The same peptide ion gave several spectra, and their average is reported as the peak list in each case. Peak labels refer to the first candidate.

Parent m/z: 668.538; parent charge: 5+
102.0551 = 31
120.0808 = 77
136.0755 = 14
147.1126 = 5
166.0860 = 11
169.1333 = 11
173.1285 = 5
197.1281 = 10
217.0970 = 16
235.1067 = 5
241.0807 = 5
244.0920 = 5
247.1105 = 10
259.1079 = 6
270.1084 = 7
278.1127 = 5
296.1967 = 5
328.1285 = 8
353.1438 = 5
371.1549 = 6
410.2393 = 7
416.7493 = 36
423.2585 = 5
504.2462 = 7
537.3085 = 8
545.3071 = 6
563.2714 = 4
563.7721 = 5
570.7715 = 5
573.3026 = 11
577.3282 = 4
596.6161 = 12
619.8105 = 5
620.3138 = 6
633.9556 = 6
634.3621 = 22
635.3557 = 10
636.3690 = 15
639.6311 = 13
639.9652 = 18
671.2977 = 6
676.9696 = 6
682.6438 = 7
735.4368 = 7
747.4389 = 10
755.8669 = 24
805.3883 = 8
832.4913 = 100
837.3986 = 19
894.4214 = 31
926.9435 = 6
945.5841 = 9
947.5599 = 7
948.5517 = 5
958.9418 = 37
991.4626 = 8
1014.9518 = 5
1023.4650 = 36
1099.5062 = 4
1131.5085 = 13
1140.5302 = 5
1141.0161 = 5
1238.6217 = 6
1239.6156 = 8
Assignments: y(1) = 147.1126, y(3) = 423.2585, y(4) = 537.3085, y(5) = 636.3690, y(6) = 735.4368, y(7) = 832.4913, y(7)(2+) = 416.7493, y(8) = 945.5841, b(2) = 247.1105, b(14)(2+) = 755.8669, b(14)(3+) = 504.2462, b(15)(2+) = 837.3986, b(17)(3+) = 639.9652, b(20)(2+) = 1141.0161, b(18)-H2O(2+) = 1014.9518, internal PV-CO = 169.1333, internal PV = 197.1281, internal FS-H2O = 217.0970, internal FS = 235.1067, internal NY = 278.1127, internal PVV = 296.1967, internal PVVN = 410.2393, internal PVVNY = 573.3026, immonium E = 102.0551, immonium F = 120.0808, immonium Y = 136.0755
Rank 1: VM(+15.99)VTSHLGRPTEGEYN(+0.98)EEFSLLPVVNYLK, very likely
PTMs: oxidation on M2 and deamidation on N16; Elemental formula: C150H232N36O48S; Monoisotopic mass: 3337.6540 Da; Explained intensity: 56%

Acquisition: The sample under study is from Escherichia coli. The peptide ions were fragmented by HCD.